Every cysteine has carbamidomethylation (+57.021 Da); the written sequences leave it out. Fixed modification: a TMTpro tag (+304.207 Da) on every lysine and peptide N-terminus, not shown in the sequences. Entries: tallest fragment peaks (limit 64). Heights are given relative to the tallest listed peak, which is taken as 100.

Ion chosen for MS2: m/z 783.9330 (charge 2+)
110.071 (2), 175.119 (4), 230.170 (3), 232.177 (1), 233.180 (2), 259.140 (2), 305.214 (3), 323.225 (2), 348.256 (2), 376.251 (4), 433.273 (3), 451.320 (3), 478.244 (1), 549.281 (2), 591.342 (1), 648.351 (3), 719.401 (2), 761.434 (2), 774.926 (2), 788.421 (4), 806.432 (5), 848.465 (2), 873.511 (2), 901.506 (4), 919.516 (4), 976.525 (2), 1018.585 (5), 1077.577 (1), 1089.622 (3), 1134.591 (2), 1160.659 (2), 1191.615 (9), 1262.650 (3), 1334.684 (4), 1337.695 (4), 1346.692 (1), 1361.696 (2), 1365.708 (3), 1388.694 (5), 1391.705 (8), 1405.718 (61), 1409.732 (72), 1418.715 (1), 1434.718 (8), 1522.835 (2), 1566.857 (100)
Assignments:
y1: 175.119
y2-NH3: 259.140
whole tag: 305.214
a1: 348.256
b1: 376.251
b2: 433.273
y4: 478.244
y5: 549.281
b4: 591.342
y6: 648.351
b5: 719.401
y7: 761.434
precursor-H2O++: 774.926
b6-H2O: 788.421
b6: 806.432
y8: 848.465
b7-H2O: 901.506
b7: 919.516
y9: 976.525
b8: 1018.585
y10: 1077.577
b9: 1089.622
y11: 1134.591
b10: 1160.659
y12: 1191.615
precursor: 1566.857
Peptide candidates:
* AGGTQSIVAAMTR - almost certain, 99%
Elemental formula: C59[13C]7H116N18[15N]2O21S
Monoisotopic mass: 1565.8520 Da
Protein: Armadillo repeat-containing protein 6 (Armc6, A0A9K3Y7P0)
Protein positions: 334-346
Taxon: Rattus norvegicus
Measured neutral mass: 1565.851 Da

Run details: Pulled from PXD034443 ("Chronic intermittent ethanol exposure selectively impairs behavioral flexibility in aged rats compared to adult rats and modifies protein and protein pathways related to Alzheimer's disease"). The sample under study is from Rattus norvegicus. The sample: material: hippocampus; time: aged (70 weeks old at start); tmt mix: ethanol gavage and water gavage rats; fraction: 8. enzyme=trypsin. Instrument of acquisition: Q Exactive HF.